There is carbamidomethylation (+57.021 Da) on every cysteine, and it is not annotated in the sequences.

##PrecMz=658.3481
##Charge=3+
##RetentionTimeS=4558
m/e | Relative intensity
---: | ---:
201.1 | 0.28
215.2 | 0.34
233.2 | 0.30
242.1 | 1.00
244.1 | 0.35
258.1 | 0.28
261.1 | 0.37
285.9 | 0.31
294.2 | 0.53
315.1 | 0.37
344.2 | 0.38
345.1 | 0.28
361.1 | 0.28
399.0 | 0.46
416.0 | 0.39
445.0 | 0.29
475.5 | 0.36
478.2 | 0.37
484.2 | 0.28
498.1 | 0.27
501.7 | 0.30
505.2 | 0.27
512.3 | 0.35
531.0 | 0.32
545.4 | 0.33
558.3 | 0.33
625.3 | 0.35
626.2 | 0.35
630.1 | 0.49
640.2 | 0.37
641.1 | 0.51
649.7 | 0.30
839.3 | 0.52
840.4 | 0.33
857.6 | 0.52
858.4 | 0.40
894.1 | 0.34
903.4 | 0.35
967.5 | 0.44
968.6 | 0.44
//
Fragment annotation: b3 at 242.1; y2 at 294.2; a4 at 361.1; y4 at 478.2; y8++ at 484.2; y5 at 625.3; y7 at 839.3; y8 at 967.5
Best hit: GLAFSSGMAAIQTIM[+15.9949]ALFK
P(correct): 90%
Modifications: oxidation on M15; Formula: C89H145N21O25S2; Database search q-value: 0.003; Protein: Cystathionine gamma-synthase/O-acetylhomoserine (thiol)-lyase (metI, O31631); Residues: 70-88; Taxon: Bacillus subtilis; Neutral mass: 1972.022 Da; Order not fixed by the main ion series: G1-A3, F4-I11, T13-I14, A16-L17, F18-K19

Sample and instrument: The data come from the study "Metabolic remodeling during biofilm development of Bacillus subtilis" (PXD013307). Derived from Bacillus subtilis subsp. subtilis NCIB 3610 = ATCC 6051 = DSM 10. Sample conditions: strain: NCIB 3610; material: pellicle biofilm cells; time: 28 h. Peptides were generated by digestion with trypsin. Spectra were acquired by HCD fragmentation. Fragment tolerance: 0.5 m/z.